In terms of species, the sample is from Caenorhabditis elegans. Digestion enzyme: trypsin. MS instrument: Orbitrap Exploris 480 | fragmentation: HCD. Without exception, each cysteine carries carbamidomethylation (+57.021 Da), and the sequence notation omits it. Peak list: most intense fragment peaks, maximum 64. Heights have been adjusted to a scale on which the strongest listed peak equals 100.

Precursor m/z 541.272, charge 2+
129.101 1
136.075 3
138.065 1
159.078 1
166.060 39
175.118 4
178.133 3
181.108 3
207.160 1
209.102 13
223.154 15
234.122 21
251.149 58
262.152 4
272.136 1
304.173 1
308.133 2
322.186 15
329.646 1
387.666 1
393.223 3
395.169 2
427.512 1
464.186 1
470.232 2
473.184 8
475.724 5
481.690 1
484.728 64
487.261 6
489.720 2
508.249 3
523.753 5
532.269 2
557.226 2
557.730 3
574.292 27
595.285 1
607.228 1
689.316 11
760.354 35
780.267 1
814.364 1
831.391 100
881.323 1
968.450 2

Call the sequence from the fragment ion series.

Neutral mass 1080.529 Da (precursor m/z 541.272, 2+).

Reading from the C-terminal end, the y series starts at water plus a proton (19.018):
y1 175.118: +156.100 = R
y2 262.152: +87.034 = S
y(n) 487.261: +225.109 = a gap (could be P + Q, in either order)
y(n) 574.292: +87.031 = S
y(n) 689.316: +115.024 = D
y(n) 760.354: +71.038 = A
y(n) 831.391: +71.037 = A
y(n) 968.450: +137.059 = H
The whole peptide (MH+) lies 113.09 above the last y ion, matching L/I

b ladder, read from the N-terminal end, beginning with a proton (1.007):
b2 251.149: +250.142 = a gap (could be H + L/I, in either order)
b3 322.186: +71.037 = A
b4 393.223: +71.037 = A
b5 508.249: +115.026 = D
b6 595.285: +87.036 = S

Sequence with mass gaps: LHAADS<gap 225.109>SR. Leu and Ile weigh the same, so both are written L.

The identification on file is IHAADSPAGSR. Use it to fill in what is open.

PAG weighs 225.111, for the gap of 225.109.
Whole peptide: calculated 1080.531 Da, measured 1080.529.

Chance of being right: 99%
Peak identities:
| m/z | ion |
|---|---|
| 831.391 | y9 |
| 484.728 | y10(2+) |
| 251.149 | b2 |
| 760.354 | y8 |
| 574.292 | y6 |
| 322.186 | b3 |
| 223.154 | a2 |
| 209.102 | internal HA |
| 689.316 | y7 |
| 487.261 | y5 |
| 475.724 | y10-H2O(2+) |
| 175.118 | y1 |
| 262.152 | y2 |
| 508.249 | b5 |
| 181.108 | internal HA-CO |
| 393.223 | b4 |
| 968.450 | y10 |
| 532.269 | precursor-H2O(2+) |
| 470.232 | y5-NH3 |
| 304.173 | b3-H2O |
| 814.364 | y9-NH3 |
| 595.285 | b6 |